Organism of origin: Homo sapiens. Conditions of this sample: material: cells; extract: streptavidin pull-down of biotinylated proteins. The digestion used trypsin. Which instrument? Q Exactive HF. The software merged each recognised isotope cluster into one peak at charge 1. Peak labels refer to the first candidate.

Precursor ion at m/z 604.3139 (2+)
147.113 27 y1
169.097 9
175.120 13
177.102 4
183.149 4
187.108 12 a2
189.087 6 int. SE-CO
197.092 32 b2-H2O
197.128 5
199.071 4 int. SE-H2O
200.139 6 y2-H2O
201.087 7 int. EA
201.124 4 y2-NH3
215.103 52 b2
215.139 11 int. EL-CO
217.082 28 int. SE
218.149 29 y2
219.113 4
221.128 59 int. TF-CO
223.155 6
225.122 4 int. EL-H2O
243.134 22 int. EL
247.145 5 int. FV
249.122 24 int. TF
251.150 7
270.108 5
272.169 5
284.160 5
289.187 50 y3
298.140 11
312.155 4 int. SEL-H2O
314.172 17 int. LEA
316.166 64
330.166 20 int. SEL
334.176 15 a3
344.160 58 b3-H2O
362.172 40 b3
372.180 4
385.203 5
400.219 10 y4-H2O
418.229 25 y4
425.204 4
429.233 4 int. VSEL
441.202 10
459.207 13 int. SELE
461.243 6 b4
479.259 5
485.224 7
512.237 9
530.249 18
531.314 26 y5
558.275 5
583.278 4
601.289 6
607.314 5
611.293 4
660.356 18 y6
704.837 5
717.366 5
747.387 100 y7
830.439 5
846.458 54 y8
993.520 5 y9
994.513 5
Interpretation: [Acetyl]-ATFVSELEAAK, 0.99
PTMs: acetylation on the N-terminus
Formula: C54H86N12O19
Calculated monoisotopic mass: 1206.6132 Da
Precursor error: +0.0 ppm
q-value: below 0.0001
Protein match: Transcriptional adapter 1 (TADA1, Q96BN2)
Protein positions: 2-12
Taxon: Homo sapiens
Precursor neutral mass: 1206.613 Da
Residues the ladder does not order: A1-T2